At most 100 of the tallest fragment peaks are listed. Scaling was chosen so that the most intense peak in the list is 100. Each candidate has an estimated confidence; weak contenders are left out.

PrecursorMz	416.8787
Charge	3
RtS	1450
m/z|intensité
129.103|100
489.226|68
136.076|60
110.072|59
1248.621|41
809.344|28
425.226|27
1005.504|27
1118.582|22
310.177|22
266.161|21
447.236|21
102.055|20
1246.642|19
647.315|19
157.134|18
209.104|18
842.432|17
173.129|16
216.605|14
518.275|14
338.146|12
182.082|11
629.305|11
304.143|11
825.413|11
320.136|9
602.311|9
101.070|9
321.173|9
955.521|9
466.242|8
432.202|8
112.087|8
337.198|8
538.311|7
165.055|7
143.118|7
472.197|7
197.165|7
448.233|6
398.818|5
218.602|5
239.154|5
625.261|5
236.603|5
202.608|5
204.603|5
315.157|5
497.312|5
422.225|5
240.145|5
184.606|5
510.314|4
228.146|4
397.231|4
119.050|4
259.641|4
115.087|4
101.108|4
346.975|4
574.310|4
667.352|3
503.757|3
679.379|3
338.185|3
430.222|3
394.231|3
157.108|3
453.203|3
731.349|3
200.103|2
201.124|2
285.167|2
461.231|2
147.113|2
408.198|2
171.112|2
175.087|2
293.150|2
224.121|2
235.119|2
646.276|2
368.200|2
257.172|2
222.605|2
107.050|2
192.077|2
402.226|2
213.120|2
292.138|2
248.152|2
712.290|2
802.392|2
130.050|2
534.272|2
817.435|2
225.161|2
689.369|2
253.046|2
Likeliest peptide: RM[Oxidation]QGLEAHKY, probability 0.99
Share of listed intensity explained: 52%
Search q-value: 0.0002
Source protein: Tricarboxylate transport protein, mitochondrial (SLC25A1, P53007)
Protein positions: 247-256
Protein's organism: Homo sapiens
Neutral mass: 1247.614 Da
Residues the ladder does not order: R1-M2
Fragment annotation:
mz,ion
182.082,y1
310.177,y2
447.236,y3
224.121,y3^2
518.275,y4
259.641,y4^2
647.315,y5
817.435,y7
304.143,b2
432.202,b3
216.605,b3^2
489.226,b4
602.311,b5
731.349,b6
802.392,b7
534.272,b9^2
293.150,y2-NH3
629.305,y5-H2O
315.157,y5-H2O^2
240.145,b2-CH4SO
425.226,b4-CH4SO
472.197,b4-NH3
236.603,b4-NH3^2
538.311,b5-CH4SO
667.352,b6-CH4SO
461.231,a4
574.310,a5
1248.621,prec
320.136,int EAH-H2O
337.198,int AHK
338.146,int EAH
466.242,int EAHK
101.070,imm. Q
101.108,imm. K
102.055,imm. E
110.072,imm. H
112.087,imm. R-NH3
136.076,imm. Y

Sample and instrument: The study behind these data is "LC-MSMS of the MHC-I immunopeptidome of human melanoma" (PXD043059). Sample origin: Homo sapiens. Conditions of this sample: extract: MHC class I immunoprecipitated peptides. Which protease was used? None; the peptides were measured undigested. Mass spectrometer used: orbitrap.